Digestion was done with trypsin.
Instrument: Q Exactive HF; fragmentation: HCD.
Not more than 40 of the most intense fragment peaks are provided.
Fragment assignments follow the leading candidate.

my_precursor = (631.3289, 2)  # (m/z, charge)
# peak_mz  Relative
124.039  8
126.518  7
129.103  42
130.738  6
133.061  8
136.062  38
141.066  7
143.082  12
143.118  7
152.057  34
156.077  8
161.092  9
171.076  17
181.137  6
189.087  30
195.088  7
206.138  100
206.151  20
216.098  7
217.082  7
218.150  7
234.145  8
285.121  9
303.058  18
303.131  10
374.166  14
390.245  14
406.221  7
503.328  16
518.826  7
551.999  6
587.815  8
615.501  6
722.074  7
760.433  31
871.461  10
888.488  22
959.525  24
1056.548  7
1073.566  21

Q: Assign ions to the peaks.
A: 234.145 -> y2 +SK; 390.245 -> y3 +R; 503.328 -> y4 +L; 760.433 -> y6 +QE; 888.488 -> y7 +Q; 959.525 -> y8 +A; 1073.566 -> y9 +N; 587.815 -> y10(2+) +T; 189.087 -> b2 +ST; 303.131 -> b3 +N; 374.166 -> b4 +A; 129.103 -> y1-H2O; 871.461 -> y7-NH3; 1056.548 -> y9-NH3; 171.076 -> b2-H2O; 285.121 -> b3-H2O; 161.092 -> a2

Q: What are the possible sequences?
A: STNAQQELRSK
Confidence: firm

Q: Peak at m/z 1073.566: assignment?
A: The peak at m/z 1073.566 is assigned to y9, which represents the last 9 residues (NAQQELRSK), charge 1+.

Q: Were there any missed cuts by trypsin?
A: It contains 1, located after R9.